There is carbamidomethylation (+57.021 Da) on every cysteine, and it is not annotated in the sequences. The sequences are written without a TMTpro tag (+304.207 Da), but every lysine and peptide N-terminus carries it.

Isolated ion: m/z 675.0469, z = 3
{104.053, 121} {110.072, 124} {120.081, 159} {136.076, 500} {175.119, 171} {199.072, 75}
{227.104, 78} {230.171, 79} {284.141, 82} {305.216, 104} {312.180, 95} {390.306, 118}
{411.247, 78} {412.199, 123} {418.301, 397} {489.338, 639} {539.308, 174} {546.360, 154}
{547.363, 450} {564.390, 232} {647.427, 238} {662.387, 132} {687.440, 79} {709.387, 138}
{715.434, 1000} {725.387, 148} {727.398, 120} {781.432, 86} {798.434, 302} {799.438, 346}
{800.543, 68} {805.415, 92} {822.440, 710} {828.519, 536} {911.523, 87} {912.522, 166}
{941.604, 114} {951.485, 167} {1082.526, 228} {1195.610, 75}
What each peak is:
175.119 → y1
312.180 → y2
411.247 → y3
539.308 → y4
725.387 → y5
822.440 → y6
951.485 → y7
1082.526 → y8
1195.610 → y9
418.301 → b1
489.338 → b2
715.434 → b4
828.519 → b5
941.604 → b6
805.415 → y6-NH3
390.306 → a1
687.440 → a4
227.104 → internal PE
284.141 → internal PW
412.199 → internal PWQ
104.053 → Imm-M
110.072 → Imm-H
305.216 → cleaved tag
Putative IDs:
1) LAPELLMEPWQVHR (confidence 0.99)
Formula: C87[13C]7H148N22[15N]2O23S
Monoisotopic mass: 2022.1045 Da
Mass error: +7.1 ppm
Backbone bonds with an ion: 12 of 13
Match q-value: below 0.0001
Protein: Rhomboid domain-containing protein 3 (Rhbdd3, Q8BP97)
Location: 39-52
Precursor neutral mass: 2022.119 Da

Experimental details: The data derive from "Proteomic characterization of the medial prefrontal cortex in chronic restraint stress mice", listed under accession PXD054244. Sample origin: Mus musculus. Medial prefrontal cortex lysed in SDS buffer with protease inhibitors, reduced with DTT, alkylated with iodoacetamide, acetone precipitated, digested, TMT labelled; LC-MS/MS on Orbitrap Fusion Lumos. Recorded for this sample: material: medial prefrontal cortex. Proteins were proteolysed with trypsin. Instrument | Orbitrap Fusion Lumos.